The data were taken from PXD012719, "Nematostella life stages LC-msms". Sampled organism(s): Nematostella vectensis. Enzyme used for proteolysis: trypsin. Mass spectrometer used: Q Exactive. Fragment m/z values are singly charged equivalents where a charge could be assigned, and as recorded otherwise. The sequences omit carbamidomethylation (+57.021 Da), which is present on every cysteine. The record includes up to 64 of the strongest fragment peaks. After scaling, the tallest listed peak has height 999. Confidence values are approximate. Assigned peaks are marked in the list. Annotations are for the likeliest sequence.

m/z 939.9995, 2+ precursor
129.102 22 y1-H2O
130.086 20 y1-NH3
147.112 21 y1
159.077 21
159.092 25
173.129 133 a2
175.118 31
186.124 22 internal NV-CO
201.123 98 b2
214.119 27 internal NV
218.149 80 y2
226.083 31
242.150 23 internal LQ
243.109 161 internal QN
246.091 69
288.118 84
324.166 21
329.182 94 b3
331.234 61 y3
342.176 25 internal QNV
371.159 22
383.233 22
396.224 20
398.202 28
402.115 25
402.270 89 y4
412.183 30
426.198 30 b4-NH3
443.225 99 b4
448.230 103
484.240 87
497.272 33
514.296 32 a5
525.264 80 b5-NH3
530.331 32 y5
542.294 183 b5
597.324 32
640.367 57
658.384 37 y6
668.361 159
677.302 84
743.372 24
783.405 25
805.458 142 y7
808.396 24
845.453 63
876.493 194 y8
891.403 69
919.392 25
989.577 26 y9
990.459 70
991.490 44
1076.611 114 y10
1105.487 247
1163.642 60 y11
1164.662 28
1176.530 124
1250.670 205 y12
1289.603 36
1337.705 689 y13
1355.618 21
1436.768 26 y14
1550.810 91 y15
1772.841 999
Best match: SLQNVSSSSLAFQQALAK
Estimated confidence: 99%
Modified residues: none; Formula: C81H135N23O28; Monoisotopic mass: 1877.9847 Da; Share of listed intensity explained: 51%; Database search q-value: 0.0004; Protein's organism: Nematostella vectensis; Measured neutral mass: 1877.984 Da